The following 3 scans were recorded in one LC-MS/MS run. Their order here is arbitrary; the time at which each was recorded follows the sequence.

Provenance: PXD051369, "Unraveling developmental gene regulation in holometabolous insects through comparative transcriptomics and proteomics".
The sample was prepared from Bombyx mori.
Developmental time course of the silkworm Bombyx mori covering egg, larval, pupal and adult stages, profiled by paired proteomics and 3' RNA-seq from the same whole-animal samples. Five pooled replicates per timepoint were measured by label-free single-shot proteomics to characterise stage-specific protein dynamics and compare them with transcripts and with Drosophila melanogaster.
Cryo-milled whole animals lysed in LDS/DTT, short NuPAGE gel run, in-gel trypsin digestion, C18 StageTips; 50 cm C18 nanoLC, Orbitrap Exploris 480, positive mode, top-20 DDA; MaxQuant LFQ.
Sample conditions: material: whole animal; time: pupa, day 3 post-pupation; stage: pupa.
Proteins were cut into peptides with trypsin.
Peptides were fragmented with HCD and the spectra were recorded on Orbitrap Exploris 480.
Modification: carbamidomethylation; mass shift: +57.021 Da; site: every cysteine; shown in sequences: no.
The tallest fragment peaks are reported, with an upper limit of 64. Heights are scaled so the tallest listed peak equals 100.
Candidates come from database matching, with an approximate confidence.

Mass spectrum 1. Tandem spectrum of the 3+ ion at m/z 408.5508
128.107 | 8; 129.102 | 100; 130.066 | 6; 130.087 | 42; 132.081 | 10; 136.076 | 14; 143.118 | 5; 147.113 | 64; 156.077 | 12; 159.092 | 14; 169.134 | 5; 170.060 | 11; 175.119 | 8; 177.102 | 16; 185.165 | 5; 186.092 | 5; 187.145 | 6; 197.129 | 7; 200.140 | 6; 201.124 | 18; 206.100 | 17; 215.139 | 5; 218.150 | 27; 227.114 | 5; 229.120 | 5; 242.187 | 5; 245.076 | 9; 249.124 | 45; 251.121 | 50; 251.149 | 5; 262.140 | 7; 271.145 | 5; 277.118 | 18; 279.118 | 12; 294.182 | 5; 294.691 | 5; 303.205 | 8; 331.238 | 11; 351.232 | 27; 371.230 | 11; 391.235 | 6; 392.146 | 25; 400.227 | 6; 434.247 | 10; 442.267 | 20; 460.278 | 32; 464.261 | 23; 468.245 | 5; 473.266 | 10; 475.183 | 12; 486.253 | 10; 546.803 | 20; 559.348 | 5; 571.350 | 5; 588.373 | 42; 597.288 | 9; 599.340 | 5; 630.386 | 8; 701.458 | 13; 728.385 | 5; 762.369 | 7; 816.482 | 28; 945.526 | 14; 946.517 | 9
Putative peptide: MFEDIKEIAK - 0.99
Peak labels:
128.107 | 8 = ?; 129.102 | 100 = y1-18; 130.066 | 6 = ?; 130.087 | 42 = y1-17; 132.081 | 10 = ?; 136.076 | 14 = ?; 143.118 | 5 = ?; 147.113 | 64 = y1; 156.077 | 12 = ?; 159.092 | 14 = ?; 169.134 | 5 = ?; 170.060 | 11 = ?; 175.119 | 8 = ?; 177.102 | 16 = ?; 185.165 | 5 = ?; 186.092 | 5 = ?; 187.145 | 6 = ?; 197.129 | 7 = ?; 200.140 | 6 = y2-18; 201.124 | 18 = y2-17; 206.100 | 17 = ?; 215.139 | 5 = ?; 218.150 | 27 = y2; 227.114 | 5 = ?; 229.120 | 5 = DI internal; 242.187 | 5 = IK internal; 245.076 | 9 = ED internal; 249.124 | 45 = FE-28 internal; 251.121 | 50 = a2; 251.149 | 5 = ?; 262.140 | 7 = ?; 271.145 | 5 = ?; 277.118 | 18 = FE internal; 279.118 | 12 = b2; 294.182 | 5 = ?; 294.691 | 5 = y5^2; 303.205 | 8 = ?; 331.238 | 11 = y3; 351.232 | 27 = y6^2; 371.230 | 11 = IKE internal; 391.235 | 6 = ?; 392.146 | 25 = FED internal; 400.227 | 6 = ?; 434.247 | 10 = ?; 442.267 | 20 = y4-18; 460.278 | 32 = y4; 464.261 | 23 = y8-18^2; 468.245 | 5 = ?; 473.266 | 10 = y8^2; 475.183 | 12 = ?; 486.253 | 10 = ?; 546.803 | 20 = y9^2; 559.348 | 5 = ?; 571.350 | 5 = y5-17; 588.373 | 42 = y5; 597.288 | 9 = ?; 599.340 | 5 = ?; 630.386 | 8 = ?; 701.458 | 13 = y6; 728.385 | 5 = ?; 762.369 | 7 = ?; 816.482 | 28 = y7; 945.526 | 14 = y8; 946.517 | 9 = ?
Elution time: 67.6 minutes

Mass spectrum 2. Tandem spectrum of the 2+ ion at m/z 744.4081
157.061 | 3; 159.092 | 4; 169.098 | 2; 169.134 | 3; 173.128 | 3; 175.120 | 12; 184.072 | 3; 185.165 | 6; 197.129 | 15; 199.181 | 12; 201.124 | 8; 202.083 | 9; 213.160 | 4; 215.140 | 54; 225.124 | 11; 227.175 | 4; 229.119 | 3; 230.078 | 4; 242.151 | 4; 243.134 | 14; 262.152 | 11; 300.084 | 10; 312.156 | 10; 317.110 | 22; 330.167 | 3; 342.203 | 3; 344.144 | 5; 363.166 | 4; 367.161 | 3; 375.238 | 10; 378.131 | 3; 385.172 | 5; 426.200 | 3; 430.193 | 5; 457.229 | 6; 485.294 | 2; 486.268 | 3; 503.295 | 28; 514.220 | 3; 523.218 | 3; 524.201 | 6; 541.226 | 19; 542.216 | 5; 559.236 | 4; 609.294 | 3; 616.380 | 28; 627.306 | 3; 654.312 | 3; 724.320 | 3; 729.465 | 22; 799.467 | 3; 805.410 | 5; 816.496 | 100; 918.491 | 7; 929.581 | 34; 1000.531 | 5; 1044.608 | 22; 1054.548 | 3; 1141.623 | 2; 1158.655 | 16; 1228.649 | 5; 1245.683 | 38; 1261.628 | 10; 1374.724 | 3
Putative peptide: ELSNDISLIQLSR - 0.99
Peak labels:
157.061 | 3 = ?; 159.092 | 4 = ?; 169.098 | 2 = ?; 169.134 | 3 = ?; 173.128 | 3 = LS-28 internal; 175.120 | 12 = y1; 184.072 | 3 = SN-18 internal; 185.165 | 6 = ?; 197.129 | 15 = ?; 199.181 | 12 = LI-28 internal; 201.124 | 8 = LS internal; 202.083 | 9 = SN internal; 213.160 | 4 = ?; 215.140 | 54 = a2; 225.124 | 11 = b2-18; 227.175 | 4 = LI internal; 229.119 | 3 = DI internal; 230.078 | 4 = ND internal; 242.151 | 4 = IQ internal; 243.134 | 14 = b2; 262.152 | 11 = y2; 300.084 | 10 = ?; 312.156 | 10 = b3-18; 317.110 | 22 = SND internal; 330.167 | 3 = b3; 342.203 | 3 = ?; 344.144 | 5 = ?; 363.166 | 4 = ?; 367.161 | 3 = ?; 375.238 | 10 = y3; 378.131 | 3 = ?; 385.172 | 5 = ?; 426.200 | 3 = b4-18; 430.193 | 5 = LSND internal; 457.229 | 6 = ?; 485.294 | 2 = ?; 486.268 | 3 = y4-17; 503.295 | 28 = y4; 514.220 | 3 = ?; 523.218 | 3 = ?; 524.201 | 6 = ?; 541.226 | 19 = b5-18; 542.216 | 5 = b5-17; 559.236 | 4 = b5; 609.294 | 3 = ?; 616.380 | 28 = y5; 627.306 | 3 = ?; 654.312 | 3 = b6-18; 724.320 | 3 = ?; 729.465 | 22 = y6; 799.467 | 3 = y7-17; 805.410 | 5 = ?; 816.496 | 100 = y7; 918.491 | 7 = ?; 929.581 | 34 = y8; 1000.531 | 5 = ?; 1044.608 | 22 = y9; 1054.548 | 3 = ?; 1141.623 | 2 = y10-17; 1158.655 | 16 = y10; 1228.649 | 5 = y11-17; 1245.683 | 38 = y11; 1261.628 | 10 = ?; 1374.724 | 3 = ?
Elution time: 95.6 minutes

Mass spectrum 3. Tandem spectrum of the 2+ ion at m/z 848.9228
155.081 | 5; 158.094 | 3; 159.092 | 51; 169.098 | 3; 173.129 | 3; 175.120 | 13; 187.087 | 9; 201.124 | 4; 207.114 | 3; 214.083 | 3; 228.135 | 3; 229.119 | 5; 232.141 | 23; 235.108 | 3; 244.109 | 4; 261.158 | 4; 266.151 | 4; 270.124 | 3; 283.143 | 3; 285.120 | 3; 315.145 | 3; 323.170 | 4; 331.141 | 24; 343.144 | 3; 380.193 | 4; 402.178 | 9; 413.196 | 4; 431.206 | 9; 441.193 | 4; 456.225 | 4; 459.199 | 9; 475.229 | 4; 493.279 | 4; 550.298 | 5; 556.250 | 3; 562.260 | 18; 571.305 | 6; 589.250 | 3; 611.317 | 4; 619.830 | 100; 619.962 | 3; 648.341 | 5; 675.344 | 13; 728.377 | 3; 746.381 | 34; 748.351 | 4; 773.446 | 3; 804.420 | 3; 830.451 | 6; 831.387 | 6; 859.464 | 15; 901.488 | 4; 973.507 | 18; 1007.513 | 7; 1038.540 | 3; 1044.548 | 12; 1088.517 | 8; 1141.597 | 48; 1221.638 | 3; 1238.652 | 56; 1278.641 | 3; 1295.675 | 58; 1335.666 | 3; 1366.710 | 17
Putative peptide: SGWAGPPANIALSQDGR - 0.99
Peak labels:
155.081 | 5 = GP internal; 158.094 | 3 = y1-17; 159.092 | 51 = Imm-W; 169.098 | 3 = PA internal; 173.129 | 3 = LS-28 internal; 175.120 | 13 = y1; 187.087 | 9 = ?; 201.124 | 4 = LS internal; 207.114 | 3 = ?; 214.083 | 3 = ?; 228.135 | 3 = NI internal; 229.119 | 5 = ?; 232.141 | 23 = y2; 235.108 | 3 = ?; 244.109 | 4 = GW internal; 261.158 | 4 = ?; 266.151 | 4 = PPA internal; 270.124 | 3 = ?; 283.143 | 3 = PAN internal; 285.120 | 3 = ?; 315.145 | 3 = GWA internal; 323.170 | 4 = AGPP internal; 331.141 | 24 = b3; 343.144 | 3 = ?; 380.193 | 4 = PPAN internal; 402.178 | 9 = b4; 413.196 | 4 = ?; 431.206 | 9 = a5; 441.193 | 4 = b5-18; 456.225 | 4 = ?; 459.199 | 9 = b5; 475.229 | 4 = y4; 493.279 | 4 = PPANI internal; 550.298 | 5 = ?; 556.250 | 3 = b6; 562.260 | 18 = y5; 571.305 | 6 = y11^2; 589.250 | 3 = ?; 611.317 | 4 = y12-17^2; 619.830 | 100 = y12^2; 619.962 | 3 = ?; 648.341 | 5 = y13^2; 675.344 | 13 = y6; 728.377 | 3 = y7-18; 746.381 | 34 = y7; 748.351 | 4 = ?; 773.446 | 3 = ?; 804.420 | 3 = ?; 830.451 | 6 = ?; 831.387 | 6 = ?; 859.464 | 15 = y8; 901.488 | 4 = ?; 973.507 | 18 = y9; 1007.513 | 7 = ?; 1038.540 | 3 = ?; 1044.548 | 12 = y10; 1088.517 | 8 = ?; 1141.597 | 48 = y11; 1221.638 | 3 = ?; 1238.652 | 56 = y12; 1278.641 | 3 = y13-17; 1295.675 | 58 = y13; 1335.666 | 3 = ?; 1366.710 | 17 = y14
Elution time: 81.0 minutes